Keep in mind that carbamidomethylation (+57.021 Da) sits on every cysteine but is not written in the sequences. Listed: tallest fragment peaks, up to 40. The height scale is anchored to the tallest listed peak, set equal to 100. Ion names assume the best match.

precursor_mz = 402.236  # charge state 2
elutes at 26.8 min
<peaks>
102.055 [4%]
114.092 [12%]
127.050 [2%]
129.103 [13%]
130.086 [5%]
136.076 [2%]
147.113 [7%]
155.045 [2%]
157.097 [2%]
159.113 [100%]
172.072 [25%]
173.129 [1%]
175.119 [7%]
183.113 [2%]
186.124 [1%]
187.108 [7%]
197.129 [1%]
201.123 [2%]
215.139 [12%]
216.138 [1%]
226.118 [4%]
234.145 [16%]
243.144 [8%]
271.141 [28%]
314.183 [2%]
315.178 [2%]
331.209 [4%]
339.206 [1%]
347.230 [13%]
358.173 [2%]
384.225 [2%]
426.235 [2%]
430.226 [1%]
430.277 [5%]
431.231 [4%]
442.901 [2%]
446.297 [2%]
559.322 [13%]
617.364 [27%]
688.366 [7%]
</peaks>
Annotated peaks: y1-H2O+ = 129.103 | y1-NH3+ = 130.086 | y1+ = 147.113 | int. VG = 157.097 | a2+ = 159.113 | int. GN = 172.072 | int. LS-CO = 173.129 | int. LS-H2O = 183.113 | b2+ = 187.108 | int. LS = 201.123 | y4-NH3++ = 215.139 | b3-H2O+ = 226.118 | y2+ = 234.145 | int. VGN = 271.141 | y3+ = 347.230 | b4+ = 358.173 | int. GNVL = 384.225 | y4+ = 446.297 | y6+ = 617.364
Possible identities:
#1 SVGNVLSK	0.99
Molecular formula: C34H62N10O12 | Share of listed intensity explained: 76% | Backbone bonds with an ion: 5 of 7 | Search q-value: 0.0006 | Protein: Uncharacterized protein (HMPREF9195_01318, A0AA87NPZ7) | Protein positions: 131-138 | Order not fixed by the main ion series: S1-V2, G3-N4

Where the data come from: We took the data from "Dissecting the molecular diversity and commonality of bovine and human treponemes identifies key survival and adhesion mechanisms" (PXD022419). Experimental condition: material: cell pellet. Digestion: trypsin. These spectra were measured on Q Exactive.